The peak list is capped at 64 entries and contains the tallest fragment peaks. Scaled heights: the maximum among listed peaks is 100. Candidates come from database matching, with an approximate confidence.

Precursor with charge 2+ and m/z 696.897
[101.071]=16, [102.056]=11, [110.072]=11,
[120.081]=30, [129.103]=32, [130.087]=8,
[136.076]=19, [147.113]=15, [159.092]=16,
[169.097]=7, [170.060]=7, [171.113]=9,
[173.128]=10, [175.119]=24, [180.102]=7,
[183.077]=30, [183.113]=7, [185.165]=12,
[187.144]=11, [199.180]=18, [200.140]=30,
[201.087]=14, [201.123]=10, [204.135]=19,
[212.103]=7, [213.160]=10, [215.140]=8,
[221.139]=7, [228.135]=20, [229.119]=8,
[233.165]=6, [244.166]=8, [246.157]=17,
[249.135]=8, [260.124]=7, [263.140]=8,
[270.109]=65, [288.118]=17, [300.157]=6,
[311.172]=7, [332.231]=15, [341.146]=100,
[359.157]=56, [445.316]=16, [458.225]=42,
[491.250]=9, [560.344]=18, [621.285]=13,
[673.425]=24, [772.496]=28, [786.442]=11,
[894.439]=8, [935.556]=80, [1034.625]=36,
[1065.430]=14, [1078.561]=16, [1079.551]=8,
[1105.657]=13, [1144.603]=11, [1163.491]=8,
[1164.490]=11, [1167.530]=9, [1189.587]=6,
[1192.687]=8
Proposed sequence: (+42.01)-SASAVYVLDLKGK (prob. 90%)
Chemical formula: C63H105N15O20
Monoisotopic mass: 1391.7660 Da
Bonds covered: 11 of 12
Protein match: AP-1 complex subunit mu-1 (Ap1m1, P35585)
Taxon: Mus musculus
Observed mass: 1391.779 Da
Residues the ladder does not order: S1-A2
Interpreted peaks: 102.06 (a1), 129.10 (y1-18), 130.09 (y1-17), 136.08 (imm Y), 147.11 (y1), 171.11 (internal AV), 183.08 (b2-18), 185.17 (internal VL-28), 201.09 (b2), 201.12 (internal LD-28), 204.14 (y2), 213.16 (internal VL), 229.12 (internal LD), 260.12 (a3), 263.14 (internal VY), 270.11 (b3-18), 288.12 (b3), 332.23 (y3), 341.15 (b4-18), 359.16 (b4), 445.32 (y4), 458.23 (b5), 491.25 (internal YVLD), 560.34 (y5), 621.29 (b6), 673.43 (y6), 772.50 (y7), 935.56 (y8), 1034.63 (y9), 1105.66 (y10), 1192.69 (y11)

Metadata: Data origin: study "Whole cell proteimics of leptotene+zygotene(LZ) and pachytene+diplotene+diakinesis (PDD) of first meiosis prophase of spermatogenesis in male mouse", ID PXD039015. Source species: Mus musculus. Digest: trypsin. How were the spectra acquired? On Q Exactive Plus, using HCD.